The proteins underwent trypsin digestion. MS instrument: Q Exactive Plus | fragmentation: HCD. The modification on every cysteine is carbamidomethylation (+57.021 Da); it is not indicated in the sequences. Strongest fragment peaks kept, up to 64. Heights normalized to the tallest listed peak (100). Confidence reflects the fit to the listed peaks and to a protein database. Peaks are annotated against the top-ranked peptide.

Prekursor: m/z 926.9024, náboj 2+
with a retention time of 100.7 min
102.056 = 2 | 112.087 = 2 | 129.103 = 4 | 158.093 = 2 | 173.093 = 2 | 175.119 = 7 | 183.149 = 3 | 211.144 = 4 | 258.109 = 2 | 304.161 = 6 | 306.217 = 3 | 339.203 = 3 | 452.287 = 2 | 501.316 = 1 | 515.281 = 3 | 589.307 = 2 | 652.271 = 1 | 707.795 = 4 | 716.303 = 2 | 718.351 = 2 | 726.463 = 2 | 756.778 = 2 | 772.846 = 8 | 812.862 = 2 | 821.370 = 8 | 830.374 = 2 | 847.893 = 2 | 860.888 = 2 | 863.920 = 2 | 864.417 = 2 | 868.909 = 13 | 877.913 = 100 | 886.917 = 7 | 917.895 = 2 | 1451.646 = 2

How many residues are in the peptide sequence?
14 amino acid residues.

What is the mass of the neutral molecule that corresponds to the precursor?
Neutral mass = 2 × (m/z − 1.00728) = 1851.790 Da.

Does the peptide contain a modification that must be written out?
Yes, as follows: phosphorylation on S6.

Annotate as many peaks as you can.
175.119: y1, 304.161: y2, 589.307: y4, 718.351: y5, 211.144: b2, 452.287: b4, 158.093: y1-17, 652.271: y10-98(2+), 716.303: y11-98(2+), 756.778: y11-17(2+), 772.846: y12-98(2+), 821.370: y13-98(2+), 306.217: b3-18, 183.149: a2, 877.913: prec-98(2+), 917.895: prec-18(2+), 258.109: internal QE, 339.203: internal PLQ, 102.056: immonium E, 112.087: immonium R-17

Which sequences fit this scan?
LPLQES(ph)EEEEREER
Probability correct: 99%

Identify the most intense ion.
The m/z 877.913 peak is prec-98(2+), meaning the whole peptide after loss of phosphoric acid.

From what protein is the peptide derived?
Nuclear autoantigen Sp-100 (SP100, P23497), residues 152 to 165.

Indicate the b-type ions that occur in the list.
b2 and b4.